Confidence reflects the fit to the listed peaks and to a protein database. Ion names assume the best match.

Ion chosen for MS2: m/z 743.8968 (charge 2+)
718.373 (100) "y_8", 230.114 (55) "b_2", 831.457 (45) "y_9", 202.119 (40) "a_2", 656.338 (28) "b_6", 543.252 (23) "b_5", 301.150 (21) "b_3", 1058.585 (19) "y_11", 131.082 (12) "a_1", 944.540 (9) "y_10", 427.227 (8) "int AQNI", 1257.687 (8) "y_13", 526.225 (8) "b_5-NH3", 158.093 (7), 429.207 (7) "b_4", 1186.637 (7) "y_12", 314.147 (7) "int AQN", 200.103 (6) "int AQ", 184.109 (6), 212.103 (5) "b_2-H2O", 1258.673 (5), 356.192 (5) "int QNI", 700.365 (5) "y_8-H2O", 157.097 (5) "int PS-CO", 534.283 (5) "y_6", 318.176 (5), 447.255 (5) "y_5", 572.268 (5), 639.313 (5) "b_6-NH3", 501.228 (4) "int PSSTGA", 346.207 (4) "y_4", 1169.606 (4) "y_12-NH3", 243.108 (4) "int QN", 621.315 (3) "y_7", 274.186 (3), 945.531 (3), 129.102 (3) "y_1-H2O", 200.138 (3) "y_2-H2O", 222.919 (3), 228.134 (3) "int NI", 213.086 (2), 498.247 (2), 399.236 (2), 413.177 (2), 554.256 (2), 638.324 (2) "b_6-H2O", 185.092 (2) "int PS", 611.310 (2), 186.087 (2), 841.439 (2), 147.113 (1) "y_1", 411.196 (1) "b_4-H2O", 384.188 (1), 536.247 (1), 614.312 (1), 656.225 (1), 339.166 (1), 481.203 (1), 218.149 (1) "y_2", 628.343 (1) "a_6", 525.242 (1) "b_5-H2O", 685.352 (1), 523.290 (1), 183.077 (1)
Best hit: [Carbamidomethyl]-TAAQNIIPSSTGAAK (tentative)
Measured neutral mass: 1485.779 Da

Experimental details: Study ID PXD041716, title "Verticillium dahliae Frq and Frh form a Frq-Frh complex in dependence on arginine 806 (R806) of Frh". Species of origin: Verticillium dahliae JR2. The sample: strain: JR2; material: mycelium; medium: simulated xylem medium; time: 2 days; extract: GFP pull-down eluate. The digesting enzyme was trypsin. MS used: Q Exactive HF. Fragment peaks have been charge-reduced to 1+ wherever their charge could be determined.